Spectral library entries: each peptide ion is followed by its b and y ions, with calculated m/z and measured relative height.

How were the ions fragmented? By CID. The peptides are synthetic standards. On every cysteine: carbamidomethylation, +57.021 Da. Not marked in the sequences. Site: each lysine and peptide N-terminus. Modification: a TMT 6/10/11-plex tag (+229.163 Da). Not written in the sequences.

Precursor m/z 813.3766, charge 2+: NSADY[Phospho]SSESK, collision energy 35
344.213 170 b1
376.276 509 y1
383.711 100 y5++
431.245 230 b2
463.308 470 y2
502.282 230 b3
505.226 110 y6++
592.350 230 y3
598.258 120 y8++
617.309 789 b4
641.774 290 y9++
679.382 300 y4
766.414 999 y5
860.339 130 b5
947.371 30 b6
1009.444 519 y6
1034.403 110 b7
1124.471 200 y7
1163.446 310 b8
1195.508 230 y8
1250.478 140 b9
1282.540 160 y9

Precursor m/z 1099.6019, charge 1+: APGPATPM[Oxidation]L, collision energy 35
376.190 60 y3
455.282 30 b3
477.238 20 y4
623.371 120 b5
645.328 50 y6
702.349 10 y7
724.419 599 b6
799.402 999 y8
968.507 50 b8

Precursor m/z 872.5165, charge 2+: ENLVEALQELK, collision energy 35
359.213 230 b1
376.276 509 y1
473.256 450 b2
489.360 619 y2
586.340 789 b3
618.402 410 y3
685.408 839 b4
746.461 549 y4
814.451 999 b5
859.545 370 y5
885.488 599 b6
930.582 849 y6
998.572 529 b7
1059.625 959 y7
1126.631 340 b8
1158.693 559 y8
1255.673 559 b9
1271.777 180 y9
1368.757 380 b10
1385.820 340 y10

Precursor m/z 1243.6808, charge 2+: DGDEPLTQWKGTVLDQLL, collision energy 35
517.246 260 b3
646.288 110 b4
743.341 10 b5
801.472 20 y7
814.938 50 b10++
815.972 20 y12++
843.449 40 b11++
856.425 50 b6
872.514 30 y13++
893.972 90 b12++
921.040 20 y14++
943.507 100 b13++
957.473 30 b7
985.562 10 y15++
1000.049 80 b14++
1057.562 999 b15++
1085.531 70 b8
1121.591 170 b16++
1178.133 110 b17++
1215.751 50 y9
1271.611 30 b9
1401.830 60 y10
1529.889 20 y11
1628.868 40 b10
1630.937 30 y12
1841.073 60 y14
1970.116 70 y15

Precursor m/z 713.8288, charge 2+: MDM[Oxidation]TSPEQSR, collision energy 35
262.151 30 y2
361.211 130 b1
390.210 320 y3
476.238 999 b2
519.252 10 y4
533.727 20 y9++
616.305 280 y5
623.273 110 b3
703.337 240 y6
724.321 50 b4
804.385 150 y7
811.353 300 b5
951.420 619 y8
1037.448 310 b7
1066.447 130 y9
1165.507 70 b8
1252.539 50 b9

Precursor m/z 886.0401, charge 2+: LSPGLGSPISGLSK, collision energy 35
343.254 340 b1
376.276 140 y1
430.286 559 b2
463.308 290 y2
465.795 30 y7++
509.311 20 y8++
527.339 10 b3
576.392 80 y3
584.361 180 b4
594.363 20 y10++
633.413 270 y4
671.401 300 y12++
697.445 290 b5
714.917 100 y13++
720.445 470 y5
754.466 220 b6
833.529 60 y6
841.498 440 b7
930.582 939 y7
938.551 10 b8
1017.614 220 y8
1051.635 150 b9
1074.636 609 y9
1138.667 100 b10
1187.720 100 y10
1195.688 60 b11
1244.741 140 y11
1308.772 130 b12
1341.794 999 y12
1395.804 80 b13
1428.826 380 y13

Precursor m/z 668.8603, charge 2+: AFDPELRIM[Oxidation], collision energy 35
301.207 30 b1
448.276 20 b2
529.795 120 b7++
548.323 200 y4
563.303 999 b3
586.337 50 b8++
774.418 709 y6
789.398 210 b5
889.445 10 y7
902.482 10 b6
1036.513 20 y8

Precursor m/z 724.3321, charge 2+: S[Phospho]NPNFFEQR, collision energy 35
303.178 699 y2
397.169 310 b1
420.704 10 y6++
432.220 110 y3
469.230 30 y7++
511.211 190 b2
579.289 190 y4
608.264 40 b3
726.357 20 y5
840.400 100 y6
869.376 210 b5
937.453 999 y7
1016.444 220 b6
1051.496 909 y8
1145.487 470 b7
1273.545 170 b8

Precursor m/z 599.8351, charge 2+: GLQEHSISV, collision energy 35
205.118 24 y2
397.722 390 b5++
400.276 12 b2
441.238 999 b6++
497.780 305 b7++
528.334 73 b3
541.296 597 b8++
542.293 146 y5
657.377 171 b4
794.436 146 b5
881.468 49 b6